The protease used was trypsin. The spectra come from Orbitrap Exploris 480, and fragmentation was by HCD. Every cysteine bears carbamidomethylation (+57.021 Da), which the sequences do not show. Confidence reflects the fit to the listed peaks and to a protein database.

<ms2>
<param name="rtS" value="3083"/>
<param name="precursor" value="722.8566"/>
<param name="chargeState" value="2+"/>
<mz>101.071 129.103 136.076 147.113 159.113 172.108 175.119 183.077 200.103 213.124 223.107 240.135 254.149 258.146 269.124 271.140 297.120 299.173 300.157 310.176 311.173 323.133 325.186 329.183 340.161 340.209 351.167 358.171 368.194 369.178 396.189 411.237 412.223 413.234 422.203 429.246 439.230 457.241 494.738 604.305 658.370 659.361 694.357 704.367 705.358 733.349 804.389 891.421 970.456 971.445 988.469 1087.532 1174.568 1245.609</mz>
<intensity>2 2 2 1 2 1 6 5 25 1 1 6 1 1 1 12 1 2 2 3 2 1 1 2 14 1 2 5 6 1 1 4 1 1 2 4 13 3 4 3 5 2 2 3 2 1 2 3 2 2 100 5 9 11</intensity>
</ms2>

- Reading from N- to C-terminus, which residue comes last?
  Arginine (R).

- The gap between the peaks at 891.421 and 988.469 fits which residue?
  The residue matching the gap of 97.048 is proline (P), residue mass 97.053.

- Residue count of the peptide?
  Residues: 14.

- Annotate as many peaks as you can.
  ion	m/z
y1 +R	175.119
y5	604.305
y6 +E	733.349
y7 +A	804.389
y8 +S	891.421
y9 +P	988.469
y9++	494.738
y10 +V	1087.532
y11 +S	1174.568
y12 +A	1245.609
b2 +AQ	200.103
b3 +A	271.140
b4 +S	358.171
b5 +V	457.241
y9-H2O	970.456
y9-NH3	971.445
b2-NH3	183.077
b4-H2O	340.161
b5-H2O	439.230
b8-H2O	694.357
a2	172.108
a5	429.246
internal-ASV-H2O	240.135
internal-ASV	258.146
immonium Q	101.071

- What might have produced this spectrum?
  AQASVPSAESNLDR
Match probability: 99%
Lower-ranked matches: n/a

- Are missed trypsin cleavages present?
  None.

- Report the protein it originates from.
  RND family transporter (rmeA, Q1MCG7, Rhizobium johnstonii), residues 118 to 131; the same sequence is also encoded elsewhere (other genes: 15).

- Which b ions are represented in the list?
  b2, b3, b4 and b5.